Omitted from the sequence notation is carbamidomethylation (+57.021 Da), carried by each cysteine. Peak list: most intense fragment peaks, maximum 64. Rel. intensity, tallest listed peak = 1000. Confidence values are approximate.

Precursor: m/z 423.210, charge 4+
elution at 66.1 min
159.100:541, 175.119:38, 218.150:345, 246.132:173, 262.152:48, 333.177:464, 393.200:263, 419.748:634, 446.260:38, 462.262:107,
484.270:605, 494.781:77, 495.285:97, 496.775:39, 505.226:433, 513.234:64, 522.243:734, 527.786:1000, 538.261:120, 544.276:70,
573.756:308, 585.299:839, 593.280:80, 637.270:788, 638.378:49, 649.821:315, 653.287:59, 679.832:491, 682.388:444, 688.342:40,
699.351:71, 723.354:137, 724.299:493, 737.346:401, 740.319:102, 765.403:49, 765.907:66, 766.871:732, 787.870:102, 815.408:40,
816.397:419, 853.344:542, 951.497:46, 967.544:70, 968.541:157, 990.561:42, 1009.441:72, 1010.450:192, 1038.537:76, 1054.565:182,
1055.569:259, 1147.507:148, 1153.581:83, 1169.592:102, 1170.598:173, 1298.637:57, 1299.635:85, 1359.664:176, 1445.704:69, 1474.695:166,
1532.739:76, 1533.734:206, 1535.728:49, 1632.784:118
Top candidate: VTDLVHRESDEFSR, confident, 99%
Chemical formula: C71H112N22O26
Explained intensity: 83%
Fragment assignments: 159.100 z1, 175.119 y1, 218.150 c2, 246.132 z2, 262.152 y2, 333.177 c3, 393.200 z3, 419.748 c7(2+), 446.260 c4, 484.270 c8(2+), 505.226 z8(2+), 522.243 z4, 527.786 c9(2+), 538.261 y4, 573.756 z9(2+), 585.299 c10(2+), 637.270 z5, 649.821 c11(2+), 653.287 y5, 679.832 z11(2+), 682.388 c6, 723.354 c12(2+), 724.299 z6, 737.346 z12(2+), 740.319 y6, 766.871 c13(2+), 787.870 z13(2+), 853.344 z7, 1009.441 z8, 1010.450 z8+H, 1054.565 c9, 1147.507 z9+H, 1169.592 c10, 1298.637 c11, 1299.635 c11 iso1, 1359.664 z11+H, 1445.704 c12, 1474.695 z12+H, 1532.739 c13

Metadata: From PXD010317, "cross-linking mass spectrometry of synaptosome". Sample from Mus musculus. The sample: run type: fraction series; strain: C57BL/6; material: hippocampus; extract: synaptosome fraction; treatment: DSSO cross-linking; fraction: SCX fraction 19. Digestion: trypsin. Instrument used: LTQ Orbitrap Elite. Fragmentation used: ETD.